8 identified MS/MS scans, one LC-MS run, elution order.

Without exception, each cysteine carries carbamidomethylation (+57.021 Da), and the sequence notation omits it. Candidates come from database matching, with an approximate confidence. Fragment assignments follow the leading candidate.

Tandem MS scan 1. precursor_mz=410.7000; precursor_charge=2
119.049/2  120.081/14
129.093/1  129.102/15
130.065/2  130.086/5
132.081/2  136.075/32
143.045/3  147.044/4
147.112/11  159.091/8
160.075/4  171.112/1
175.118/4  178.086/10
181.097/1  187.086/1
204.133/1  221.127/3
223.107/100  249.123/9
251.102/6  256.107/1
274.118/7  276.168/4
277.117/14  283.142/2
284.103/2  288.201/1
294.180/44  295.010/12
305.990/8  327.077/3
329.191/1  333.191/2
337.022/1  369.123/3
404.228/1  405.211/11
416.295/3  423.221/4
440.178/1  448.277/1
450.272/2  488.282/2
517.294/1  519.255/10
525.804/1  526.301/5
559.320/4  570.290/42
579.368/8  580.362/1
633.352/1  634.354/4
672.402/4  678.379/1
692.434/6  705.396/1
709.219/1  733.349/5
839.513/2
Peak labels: 147.112 [y1 +K] | 294.180 [y2 +F] | 423.221 [y3 +E] | 570.290 [y4 +F] | 733.349 [y5 +Y] | 251.102 [b2 +SY] | 129.102 [y1-H2O] | 130.086 [y1-NH3] | 276.168 [y2-H2O] | 405.211 [y3-H2O] | 223.107 [a2] | 249.123 [int. FE-CO] | 277.117 [int. FE] | 440.178 [int. YFE] | 120.081 [imm. F] | 136.075 [imm. Y]
Leading candidate: SYFEFK (fairly high)
Modified residues: none
Chemical formula: C41H53N7O11
Explained intensity: 68%
Bond coverage: 5 of 5
From protein: SPRY domain-containing protein 7 (SPRYD7, Q5W111)
Organism: Homo sapiens
Observed mass: 819.385 Da

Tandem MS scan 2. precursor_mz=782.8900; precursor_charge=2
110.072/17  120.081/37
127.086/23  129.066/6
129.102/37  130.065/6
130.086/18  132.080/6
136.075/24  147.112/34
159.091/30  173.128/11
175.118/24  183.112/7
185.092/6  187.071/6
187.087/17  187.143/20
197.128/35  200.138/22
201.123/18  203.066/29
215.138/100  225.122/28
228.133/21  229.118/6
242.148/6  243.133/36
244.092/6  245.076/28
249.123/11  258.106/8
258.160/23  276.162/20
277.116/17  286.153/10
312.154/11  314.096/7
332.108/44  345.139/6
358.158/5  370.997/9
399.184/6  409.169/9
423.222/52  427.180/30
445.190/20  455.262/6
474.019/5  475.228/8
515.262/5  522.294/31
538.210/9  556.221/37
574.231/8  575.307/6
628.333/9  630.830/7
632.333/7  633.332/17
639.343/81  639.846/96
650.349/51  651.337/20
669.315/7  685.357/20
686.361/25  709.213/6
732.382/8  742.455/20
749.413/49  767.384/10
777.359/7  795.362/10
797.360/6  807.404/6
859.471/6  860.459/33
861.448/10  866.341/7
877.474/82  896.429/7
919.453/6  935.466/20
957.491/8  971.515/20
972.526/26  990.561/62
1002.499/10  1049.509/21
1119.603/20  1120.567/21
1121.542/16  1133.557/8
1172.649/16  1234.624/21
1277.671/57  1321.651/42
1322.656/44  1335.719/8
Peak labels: 147.112 [y1 +K] | 423.222 [y3 +FE] | 522.294 [y4 +V] | 650.349 [y5 +Q] | 749.413 [y6 +V] | 877.474 [y7 +Q] | 990.561 [y8 +I] | 1119.603 [y9 +E] | 1234.624 [y10 +D] | 1321.651 [y11 +S] | 243.133 [b2 +EL] | 445.190 [b4 +SD] | 574.231 [b5 +E] | 129.102 [y1-H2O] | 130.086 [y1-NH3] | 632.333 [y5-H2O] | 633.332 [y5-NH3] | 732.382 [y6-NH3] | 859.471 [y7-H2O] | 860.459 [y7-NH3] | 225.122 [b2-H2O] | 312.154 [b3-H2O] | 427.180 [b4-H2O] | 556.221 [b5-H2O] | 669.315 [b6-H2O] | 797.360 [b7-H2O] | 896.429 [b8-H2O] | 215.138 [a2] | 173.128 [int. LS-CO] | 183.112 [int. LS-H2O] | 200.138 [int. QV-CO] | 201.123 [int. LS] | 203.066 [int. SD] | 228.133 [int. QV] | 242.148 [int. IQ] | 245.076 [int. DE] | 249.123 [int. FE-CO] | 277.116 [int. FE] | 314.096 [int. SDE-H2O] | 332.108 [int. SDE] | 358.158 [int. DEI] | 455.262 [int. QVQV] | 120.081 [imm. F] | 1322.656 [y11 iso1]
Leading candidate: ELSDEIQVQVFEK via the M+1 peak (fairly high)
Modified residues: none
Chemical formula: C69H110N16O25
Explained intensity: 56%
Bond coverage: 10 of 12
From protein: Nuclear pore membrane glycoprotein 210 (NUP210, Q8TEM1)
Organism: Homo sapiens
Observed mass: 1563.765 Da (M+1 peak)

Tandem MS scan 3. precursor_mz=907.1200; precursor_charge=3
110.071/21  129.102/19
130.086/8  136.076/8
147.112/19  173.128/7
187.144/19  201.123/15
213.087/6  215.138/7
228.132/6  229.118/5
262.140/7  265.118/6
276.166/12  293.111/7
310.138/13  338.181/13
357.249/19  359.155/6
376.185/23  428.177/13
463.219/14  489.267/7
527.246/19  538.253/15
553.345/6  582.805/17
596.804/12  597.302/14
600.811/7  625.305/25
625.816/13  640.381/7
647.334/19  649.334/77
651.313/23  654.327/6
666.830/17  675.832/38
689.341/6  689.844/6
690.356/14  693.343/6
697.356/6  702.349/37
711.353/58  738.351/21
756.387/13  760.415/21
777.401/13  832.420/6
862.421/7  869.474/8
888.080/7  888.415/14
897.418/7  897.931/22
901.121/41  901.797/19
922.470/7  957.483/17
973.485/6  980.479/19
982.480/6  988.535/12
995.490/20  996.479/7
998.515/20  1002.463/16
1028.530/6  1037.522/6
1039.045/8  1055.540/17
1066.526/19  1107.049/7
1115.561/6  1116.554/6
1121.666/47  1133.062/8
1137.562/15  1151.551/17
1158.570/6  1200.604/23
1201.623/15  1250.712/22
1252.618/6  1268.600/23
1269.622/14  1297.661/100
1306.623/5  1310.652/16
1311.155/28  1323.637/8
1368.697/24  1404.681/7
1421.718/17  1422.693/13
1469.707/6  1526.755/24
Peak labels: 147.112 [y1 +K] | 262.140 [y2 +D] | 376.185 [y3 +N] | 489.267 [y4 +I] | 647.334 [y6 +SA] | 760.415 [y7 +L] | 988.535 [y9 +LD] | 1200.604 [y11 +PD] | 600.811 [y11(2+)] | 1297.661 [y12 +P] | 649.334 [y12(2+)] | 1368.697 [y13 +A] | 1526.755 [y15 +GT] | 832.420 [y16(2+) +H] | 1310.652 [y25(2+)] | 597.302 [b11(2+)] | 625.816 [b12(2+) +G] | 1422.693 [b14 +TA] | 980.479 [b19(2+)] | 129.102 [y1-H2O] | 130.086 [y1-NH3] | 359.155 [y3-NH3] | 973.485 [y19-NH3(2+)] | 310.138 [b3-H2O] | 982.480 [b9-NH3] | 1404.681 [b14-H2O] | 1107.049 [b22-H2O(2+)] | 901.121 [precursor-H2O(3+)] | 538.253 [int. PPDLD] | 110.071 [imm. H] | 1311.155 [y25(2+) iso1]
Leading candidate: [+42.0106]-GDLQSTLLEGHGTAPPDLDLSAINDK (high)
Modified residues: acetylation on the N-terminus
Chemical formula: C116H187N31O44
Explained intensity: 39%
Bond coverage: 14 of 25
From protein: HAUS augmin-like complex subunit 8 (HAUS8, Q9BT25)
Organism: Homo sapiens
Observed mass: 2718.338 Da

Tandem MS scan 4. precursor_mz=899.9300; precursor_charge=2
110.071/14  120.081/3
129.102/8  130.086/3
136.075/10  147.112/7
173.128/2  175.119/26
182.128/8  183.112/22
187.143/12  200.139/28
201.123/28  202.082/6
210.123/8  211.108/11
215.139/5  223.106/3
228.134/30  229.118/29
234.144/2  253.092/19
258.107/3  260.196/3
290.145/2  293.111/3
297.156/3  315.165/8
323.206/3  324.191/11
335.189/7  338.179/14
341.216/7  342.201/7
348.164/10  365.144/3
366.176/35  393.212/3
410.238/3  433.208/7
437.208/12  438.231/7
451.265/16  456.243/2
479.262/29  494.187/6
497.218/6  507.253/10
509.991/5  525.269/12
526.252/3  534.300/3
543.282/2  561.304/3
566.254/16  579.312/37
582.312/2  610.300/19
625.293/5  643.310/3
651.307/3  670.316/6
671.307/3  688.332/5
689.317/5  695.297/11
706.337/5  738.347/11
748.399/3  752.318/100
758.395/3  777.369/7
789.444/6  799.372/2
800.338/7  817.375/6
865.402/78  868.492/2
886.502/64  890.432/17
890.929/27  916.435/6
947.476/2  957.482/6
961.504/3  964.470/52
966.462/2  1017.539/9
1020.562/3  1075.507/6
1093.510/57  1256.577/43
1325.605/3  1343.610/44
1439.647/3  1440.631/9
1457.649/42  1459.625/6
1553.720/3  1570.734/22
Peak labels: 175.119 [y1 +R] | 290.145 [y2 +D] | 437.208 [y3 +F] | 566.254 [y4 +E] | 695.297 [y5 +E] | 752.318 [y6 +G] | 865.402 [y7 +L] | 433.208 [y7(2+)] | 964.470 [y8 +V] | 1093.510 [y9 +E] | 1256.577 [y10 +Y] | 1343.610 [y11 +S] | 1457.649 [y12 +N] | 1570.734 [y13 +L] | 229.118 [b2 +Q[+0.9840]V] | 342.201 [b3 +L] | 456.243 [b4 +N] | 706.337 [b6 +SY] | 1075.507 [y9-H2O] | 1325.605 [y11-H2O] | 1439.647 [y12-H2O] | 1440.631 [y12-NH3] | 1553.720 [y13-NH3] | 211.108 [b2-H2O] | 324.191 [b3-H2O] | 438.231 [b4-H2O] | 525.269 [b5-H2O] | 526.252 [b5-NH3] | 688.332 [b6-H2O] | 689.317 [b6-NH3] | 817.375 [b7-H2O] | 916.435 [b8-H2O] | 201.123 [a2] | 200.139 [int. LN-CO] | 202.082 [int. NS] | 228.134 [int. LN] | 293.111 [int. YE] | 297.156 [int. LNS-H2O] | 315.165 [int. LNS] | 365.144 [int. NSY] | 494.187 [int. NSYE] | 120.081 [imm. F] | 136.075 [imm. Y]
Leading candidate: Q[+0.9840]VLNSYEVLGEEFDR (high)
Modified residues: deamidation on Q1
Chemical formula: C79H119N19O29
Explained intensity: 59%
Bond coverage: 13 of 14
From protein: HAUS augmin-like complex subunit 4 (HAUS4, Q9H6D7)
Organism: Homo sapiens
Observed mass: 1797.845 Da

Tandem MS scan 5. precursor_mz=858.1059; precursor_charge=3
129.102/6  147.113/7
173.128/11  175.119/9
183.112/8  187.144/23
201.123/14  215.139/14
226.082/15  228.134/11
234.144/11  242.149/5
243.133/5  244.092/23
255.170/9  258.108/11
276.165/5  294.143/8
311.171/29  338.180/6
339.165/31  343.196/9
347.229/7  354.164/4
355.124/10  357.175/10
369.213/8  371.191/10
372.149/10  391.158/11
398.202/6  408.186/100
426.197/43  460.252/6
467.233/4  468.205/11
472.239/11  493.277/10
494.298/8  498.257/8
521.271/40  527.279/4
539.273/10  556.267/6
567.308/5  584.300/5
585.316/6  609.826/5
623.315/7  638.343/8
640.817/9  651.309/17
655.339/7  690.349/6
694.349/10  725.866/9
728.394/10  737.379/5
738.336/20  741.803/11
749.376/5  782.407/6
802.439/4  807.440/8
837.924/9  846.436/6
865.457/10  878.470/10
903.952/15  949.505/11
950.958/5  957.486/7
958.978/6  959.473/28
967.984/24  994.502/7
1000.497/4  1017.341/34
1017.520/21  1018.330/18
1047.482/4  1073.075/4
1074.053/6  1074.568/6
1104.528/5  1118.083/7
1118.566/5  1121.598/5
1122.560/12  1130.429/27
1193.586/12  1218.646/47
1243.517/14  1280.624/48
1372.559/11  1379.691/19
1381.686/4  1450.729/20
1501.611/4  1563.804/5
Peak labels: 147.113 [y1 +K] | 234.144 [y2 +S] | 347.229 [y3 +L] | 494.298 [y4 +F] | 728.394 [y6 +SF] | 865.457 [y7 +H] | 994.502 [y8 +E] | 1193.586 [y10 +AQ] | 1280.624 [y11 +S] | 640.817 [y11(2+)] | 690.349 [y12(2+) +V] | 725.866 [y13(2+) +A] | 1563.804 [y14 +L] | 782.407 [y14(2+)] | 846.436 [y15(2+) +Q] | 903.952 [y16(2+) +D] | 967.984 [y17(2+) +Q] | 1017.520 [y18(2+) +V] | 1074.053 [y19(2+) +L] | 226.082 [b2 +[-17.0265]-QN] | 339.165 [b3 +I] | 426.197 [b4 +S] | 539.273 [b5 +L] | 638.343 [b6 +V] | 1122.560 [b10] | 1379.691 [b13 +AVS] | 1450.729 [b14 +A] | 129.102 [y1-H2O] | 1104.528 [y9-H2O] | 837.924 [y15-NH3(2+)] | 958.978 [y17-H2O(2+)] | 959.473 [y17-NH3(2+)] | 408.186 [b4-H2O] | 521.271 [b5-H2O] | 749.376 [b7-NH3] | 957.486 [b18-H2O(2+)] | 311.171 [a3] | 398.202 [a4] | 173.128 [int. IS-CO] | 183.112 [int. IS-H2O] | 201.123 [int. IS] | 228.134 [int. NI] | 242.149 [int. QL] | 244.092 [int. QD] | 258.108 [int. QE] | 357.175 [int. DQL] | 372.149 [int. QDQ]
Leading candidate: [-17.0265]-QNISLVQDQLAVSAQEHSFFLSK (high)
Modified residues: cyclisation to pyroglutamate on the N-terminus
Chemical formula: C115H178N30O37
Explained intensity: 58%
Bond coverage: 20 of 22
From protein: HAUS augmin-like complex subunit 3 (HAUS3, Q68CZ6)
Organism: Homo sapiens
Observed mass: 2571.296 Da

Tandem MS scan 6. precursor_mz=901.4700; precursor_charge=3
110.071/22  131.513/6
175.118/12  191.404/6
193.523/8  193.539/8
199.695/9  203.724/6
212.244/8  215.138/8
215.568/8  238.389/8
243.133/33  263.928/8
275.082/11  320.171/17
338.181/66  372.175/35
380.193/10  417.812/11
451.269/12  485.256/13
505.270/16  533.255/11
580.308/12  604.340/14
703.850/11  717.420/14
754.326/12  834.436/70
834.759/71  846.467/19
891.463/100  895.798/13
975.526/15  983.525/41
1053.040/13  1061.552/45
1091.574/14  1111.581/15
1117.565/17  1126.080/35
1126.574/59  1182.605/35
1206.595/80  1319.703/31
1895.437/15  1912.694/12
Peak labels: 175.118 [y1 +R] | 505.270 [y4 +TTQ] | 604.340 [y5 +V] | 717.420 [y6 +L] | 846.467 [y7 +E] | 983.525 [y8 +H] | 1111.581 [y9 +Q] | 975.526 [y17(2+)] | 1061.552 [y19(2+) +GD] | 1126.080 [y20(2+) +E] | 1182.605 [y21(2+) +L] | 338.181 [b3 +SIH] | 451.269 [b4 +L] | 580.308 [b5 +E] | 533.255 [b10(2+)] | 703.850 [b13(2+) +LLD] | 1053.040 [y19-NH3(2+)] | 1117.565 [y20-NH3(2+)] | 320.171 [b3-H2O] | 380.193 [int. HLE] | 110.071 [imm. H] | 1126.574 [y20(2+) iso1]
Leading candidate: SIHLEGDGQQLLDALQHELVTTQR via the M+1 peak (fairly high)
Modified residues: none
Chemical formula: C115H189N35O40
Explained intensity: 46%
Bond coverage: 13 of 23
From protein: HAUS augmin-like complex subunit 8 (HAUS8, Q9BT25)
Organism: Homo sapiens
Observed mass: 2701.388 Da (M+1 peak)

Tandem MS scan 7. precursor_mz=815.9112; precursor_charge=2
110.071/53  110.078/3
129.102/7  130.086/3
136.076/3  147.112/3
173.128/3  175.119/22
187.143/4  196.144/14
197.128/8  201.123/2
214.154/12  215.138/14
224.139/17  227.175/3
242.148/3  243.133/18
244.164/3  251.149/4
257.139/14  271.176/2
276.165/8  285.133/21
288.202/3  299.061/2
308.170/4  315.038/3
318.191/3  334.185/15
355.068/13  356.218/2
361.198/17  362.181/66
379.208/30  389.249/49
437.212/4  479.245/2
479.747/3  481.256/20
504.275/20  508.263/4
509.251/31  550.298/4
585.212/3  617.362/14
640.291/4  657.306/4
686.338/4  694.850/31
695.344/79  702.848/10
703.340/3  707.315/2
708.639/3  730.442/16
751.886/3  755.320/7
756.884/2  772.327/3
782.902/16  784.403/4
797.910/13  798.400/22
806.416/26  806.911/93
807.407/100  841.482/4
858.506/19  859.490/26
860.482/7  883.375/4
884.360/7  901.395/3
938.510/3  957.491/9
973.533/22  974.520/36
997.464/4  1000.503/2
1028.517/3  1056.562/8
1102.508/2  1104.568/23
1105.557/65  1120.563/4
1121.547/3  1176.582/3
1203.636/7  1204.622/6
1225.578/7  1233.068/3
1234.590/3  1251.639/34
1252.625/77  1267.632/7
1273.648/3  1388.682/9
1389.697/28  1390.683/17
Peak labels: 175.119 [y1 +R] | 288.202 [y2 +I] | 389.249 [y3 +T] | 504.275 [y4 +D] | 617.362 [y5 +L] | 730.442 [y6 +L] | 859.490 [y7 +Q[+0.9840]] | 974.520 [y8 +D] | 1105.557 [y9 +M] | 1252.625 [y10 +F] | 1389.697 [y11 +H] | 695.344 [y11(2+)] | 751.886 [y12(2+) +L] | 242.148 [b2 +QL] | 379.208 [b3 +H] | 657.306 [b5 +FM] | 901.395 [b7 +DQ[+0.9840]] | 271.176 [y2-NH3] | 841.482 [y7-H2O] | 957.491 [y8-NH3] | 479.245 [y8-NH3(2+)] | 686.338 [y11-H2O(2+)] | 224.139 [b2-H2O] | 361.198 [b3-H2O] | 362.181 [b3-NH3] | 508.263 [b4-H2O] | 509.251 [b4-NH3] | 640.291 [b5-NH3] | 755.320 [b6-NH3] | 883.375 [b7-H2O] | 884.360 [b7-NH3] | 214.154 [a2] | 806.911 [precursor-H2O(2+)] | 807.407 [precursor-NH3(2+)] | 187.143 [int. TI-CO] | 197.128 [int. TI-H2O] | 215.138 [int. TI] | 227.175 [int. LL] | 243.133 [int. Q[+0.9840]L] | 251.149 [int. LH] | 257.139 [int. HF-CO] | 285.133 [int. HF] | 356.218 [int. Q[+0.9840]LL] | 110.071 [imm. H] | 479.747 [y8-NH3(2+) iso1]
Leading candidate: QLHFMDQ[+0.9840]LLDTIR (high)
Modified residues: deamidation on Q7
Chemical formula: C72H115N19O22S
Explained intensity: 69%
Bond coverage: 12 of 12
From protein: HAUS augmin-like complex subunit 7 (HAUS7, Q99871)
Organism: Homo sapiens
Observed mass: 1629.808 Da

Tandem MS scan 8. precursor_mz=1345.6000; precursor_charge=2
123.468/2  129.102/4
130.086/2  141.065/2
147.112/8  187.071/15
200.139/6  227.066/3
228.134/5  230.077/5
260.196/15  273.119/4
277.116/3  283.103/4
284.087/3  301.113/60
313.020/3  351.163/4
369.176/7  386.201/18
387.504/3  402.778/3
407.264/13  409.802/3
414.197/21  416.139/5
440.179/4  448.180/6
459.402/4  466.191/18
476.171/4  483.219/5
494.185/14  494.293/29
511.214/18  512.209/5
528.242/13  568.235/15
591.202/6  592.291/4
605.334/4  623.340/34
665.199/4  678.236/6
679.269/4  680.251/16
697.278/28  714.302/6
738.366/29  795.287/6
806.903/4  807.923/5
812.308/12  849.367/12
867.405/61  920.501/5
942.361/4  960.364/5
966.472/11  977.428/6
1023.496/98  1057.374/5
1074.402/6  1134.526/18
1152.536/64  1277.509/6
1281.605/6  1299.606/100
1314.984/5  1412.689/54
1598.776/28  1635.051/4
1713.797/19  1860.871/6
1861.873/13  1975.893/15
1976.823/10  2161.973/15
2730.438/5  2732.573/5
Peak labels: 147.112 [y1 +K] | 260.196 [y2 +L] | 407.264 [y3 +F] | 494.293 [y4 +S] | 623.340 [y5 +E] | 738.366 [y6 +D] | 867.405 [y7 +E] | 966.472 [y8 +V] | 1023.496 [y9 +G] | 1152.536 [y10 +E] | 1299.606 [y11 +F] | 1412.689 [y12 +L] | 1598.776 [y13 +W] | 1713.797 [y14 +D] | 1860.871 [y15 +F] | 1975.893 [y16 +D] | 2161.973 [y18 +GE] | 187.071 [b2 +AD] | 301.113 [b3 +N] | 414.197 [b4 +L] | 528.242 [b5 +N] | 714.302 [b7 +GE] | 1277.509 [b11] | 129.102 [y1-H2O] | 130.086 [y1-NH3] | 605.334 [y5-H2O] | 1134.526 [y10-H2O] | 1281.605 [y11-H2O] | 283.103 [b3-H2O] | 284.087 [b3-NH3] | 511.214 [b5-NH3] | 568.235 [b6-NH3] | 697.278 [b7-NH3] | 812.308 [b8-NH3] | 1074.402 [b10-NH3] | 273.119 [a3] | 386.201 [a4] | 200.139 [int. NL-CO] | 228.134 [int. NL] | 230.077 [int. DN] | 277.116 [int. FE] | 416.139 [int. NGED] | 1861.873 [y15 iso1]
Leading candidate: ADNLNGEDFDWLFEGVEDESFLK via the M+1 peak (fairly high)
Modified residues: none
Chemical formula: C121H169N27O43
Explained intensity: 81%
Bond coverage: 20 of 22
From protein: HAUS augmin-like complex subunit 3 (HAUS3, Q68CZ6)
Organism: Homo sapiens
Observed mass: 2689.185 Da (M+1 peak)

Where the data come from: The sample is from Homo sapiens. Proteins were subjected to digestion with trypsin. Ions fragmented via HCD.